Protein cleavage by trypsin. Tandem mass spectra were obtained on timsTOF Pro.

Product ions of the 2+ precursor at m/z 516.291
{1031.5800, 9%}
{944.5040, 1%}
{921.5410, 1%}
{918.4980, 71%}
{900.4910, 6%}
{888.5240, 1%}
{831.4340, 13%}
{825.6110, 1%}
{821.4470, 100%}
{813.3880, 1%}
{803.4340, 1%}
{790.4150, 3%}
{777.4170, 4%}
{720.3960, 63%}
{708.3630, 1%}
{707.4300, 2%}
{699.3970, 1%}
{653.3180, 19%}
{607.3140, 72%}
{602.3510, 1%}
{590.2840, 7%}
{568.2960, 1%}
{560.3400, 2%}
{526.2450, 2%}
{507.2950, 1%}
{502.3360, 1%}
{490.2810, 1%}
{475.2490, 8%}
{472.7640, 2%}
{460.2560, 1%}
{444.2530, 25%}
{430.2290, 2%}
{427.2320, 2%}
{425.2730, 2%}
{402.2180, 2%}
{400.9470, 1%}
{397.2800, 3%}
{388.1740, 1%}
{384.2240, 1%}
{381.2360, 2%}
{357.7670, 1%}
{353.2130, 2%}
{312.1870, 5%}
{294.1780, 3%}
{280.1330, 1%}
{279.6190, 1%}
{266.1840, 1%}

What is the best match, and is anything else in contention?
1) LPTIYPTAR | 99%

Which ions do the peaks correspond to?
b3-H2O (294.1780), b3 (312.1870), a4 (397.2800), y7-H2O++ (402.2180), b4 (425.2730), y4-NH3 (427.2320), y4 (444.2530), internal PTIY (475.2490), prec-H2O++ (507.2950), y5-NH3 (590.2840), y5 (607.3140), y6 (720.3960), y7-H2O (803.4340), y7 (821.4470), y8-H2O (900.4910), y8 (918.4980), prec (1031.5800)

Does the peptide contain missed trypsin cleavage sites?
No site was missed.

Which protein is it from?
26S proteasome regulatory subunit 4 homolog (PDIGIT_LOCUS6434, A0A9W4XQ74), residues 54 to 62.